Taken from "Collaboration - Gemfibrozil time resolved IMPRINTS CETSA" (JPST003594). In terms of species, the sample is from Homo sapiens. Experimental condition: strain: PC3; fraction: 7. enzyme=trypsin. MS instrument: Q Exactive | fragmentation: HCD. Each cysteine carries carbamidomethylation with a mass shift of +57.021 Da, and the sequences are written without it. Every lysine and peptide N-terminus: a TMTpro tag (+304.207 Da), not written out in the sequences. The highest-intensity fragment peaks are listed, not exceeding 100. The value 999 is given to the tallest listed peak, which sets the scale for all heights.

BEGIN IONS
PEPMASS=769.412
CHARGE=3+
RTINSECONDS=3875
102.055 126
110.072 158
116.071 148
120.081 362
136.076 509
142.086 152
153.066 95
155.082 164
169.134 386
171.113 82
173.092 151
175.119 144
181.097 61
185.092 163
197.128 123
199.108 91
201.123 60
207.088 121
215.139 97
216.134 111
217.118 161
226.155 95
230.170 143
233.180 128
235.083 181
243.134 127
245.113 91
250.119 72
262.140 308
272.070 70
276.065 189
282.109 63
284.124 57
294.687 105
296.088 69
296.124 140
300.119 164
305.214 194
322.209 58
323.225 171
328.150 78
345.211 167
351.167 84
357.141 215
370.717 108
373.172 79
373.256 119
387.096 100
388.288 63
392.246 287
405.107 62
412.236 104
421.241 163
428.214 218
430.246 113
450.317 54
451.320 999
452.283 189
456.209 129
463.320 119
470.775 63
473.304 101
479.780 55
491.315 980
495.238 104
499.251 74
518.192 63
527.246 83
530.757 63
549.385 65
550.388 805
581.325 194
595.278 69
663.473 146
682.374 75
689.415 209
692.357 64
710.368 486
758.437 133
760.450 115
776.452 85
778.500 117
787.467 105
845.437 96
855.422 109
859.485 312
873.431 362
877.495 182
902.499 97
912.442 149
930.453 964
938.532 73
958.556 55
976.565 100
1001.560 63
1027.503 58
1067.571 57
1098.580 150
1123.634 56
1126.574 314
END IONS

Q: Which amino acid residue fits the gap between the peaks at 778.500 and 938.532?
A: The step is 160.032; cysteine (C) with carbamidomethylation has residue mass 160.031 and matches it.

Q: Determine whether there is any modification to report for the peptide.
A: No, nothing to report.

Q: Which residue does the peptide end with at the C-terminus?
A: K, that is, lysine.

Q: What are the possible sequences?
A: FEEYGPVIECDIVK
Confidence: almost certain

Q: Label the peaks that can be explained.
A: 102.055: E immonium | 120.081: F immonium | 136.076: Y immonium | 305.214: tag ion | 387.096: int ECD-H2O | 405.107: int ECD | 451.320: y1 | 452.283: b1 | 518.192: int IECD | 550.388: y2 | 581.325: b2 | 663.473: y3 | 682.374: a3 | 692.357: b3-H2O | 710.368: b3 | 778.500: y4 | 845.437: a4 | 855.422: b4-H2O | 873.431: b4 | 912.442: b5-H2O | 930.453: b5 | 938.532: y5 | 1027.503: b6 | 1067.571: y6 | 1098.580: a7 | 1126.574: b7

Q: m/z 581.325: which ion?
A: You are looking at b2 at m/z 581.325, which corresponds to the first 2 residues (FE), charge 1+.

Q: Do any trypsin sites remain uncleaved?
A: It has none.

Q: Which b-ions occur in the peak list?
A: b1, b2, b3, b4, b5, b6 and b7.